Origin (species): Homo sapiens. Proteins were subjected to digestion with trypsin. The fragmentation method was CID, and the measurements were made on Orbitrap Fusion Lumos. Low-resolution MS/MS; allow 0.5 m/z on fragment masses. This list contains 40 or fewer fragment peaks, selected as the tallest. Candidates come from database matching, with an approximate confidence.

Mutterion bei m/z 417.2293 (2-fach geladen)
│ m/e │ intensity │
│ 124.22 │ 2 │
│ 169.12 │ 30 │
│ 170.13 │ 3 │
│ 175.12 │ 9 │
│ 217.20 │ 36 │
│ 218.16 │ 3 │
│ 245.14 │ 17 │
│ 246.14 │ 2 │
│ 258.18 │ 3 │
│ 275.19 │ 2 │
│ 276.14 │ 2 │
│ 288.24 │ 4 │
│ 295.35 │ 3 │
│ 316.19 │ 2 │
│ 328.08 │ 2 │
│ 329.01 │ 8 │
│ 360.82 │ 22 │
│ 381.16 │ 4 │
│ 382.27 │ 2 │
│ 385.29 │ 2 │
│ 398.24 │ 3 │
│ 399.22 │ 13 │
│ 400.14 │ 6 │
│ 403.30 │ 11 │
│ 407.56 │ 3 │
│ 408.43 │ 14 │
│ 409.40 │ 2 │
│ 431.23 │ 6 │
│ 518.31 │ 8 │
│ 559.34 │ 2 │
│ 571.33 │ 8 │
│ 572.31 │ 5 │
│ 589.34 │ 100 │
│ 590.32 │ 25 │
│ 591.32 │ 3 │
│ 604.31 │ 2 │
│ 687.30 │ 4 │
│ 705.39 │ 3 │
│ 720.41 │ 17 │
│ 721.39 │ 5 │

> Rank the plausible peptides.
1) IMADKQK (prob. 99%)

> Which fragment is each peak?
275.19 → y(2)+ +QK
403.30 → y(3)+ +K
518.31 → y(4)+ +D
589.34 → y(5)+ +A
295.35 → y(5)++
720.41 → y(6)+ +M
360.82 → y(6)++
245.14 → b(2)+ +IM
316.19 → b(3)+ +A
431.23 → b(4)+ +D
559.34 → b(5)+ +K
687.30 → b(6)+ +Q
258.18 → y(2)-NH3+
385.29 → y(3)-H2O+
571.33 → y(5)-H2O+
217.20 → a(2)+
288.24 → a(3)+
408.43 → precursor-H2O++
590.32 → y(5)+ isotope
721.39 → y(6)+ isotope

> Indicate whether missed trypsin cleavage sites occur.
The enzyme failed to cut after K5, giving a count of 1.

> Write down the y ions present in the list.
y2, y3, y4, y5 and y6.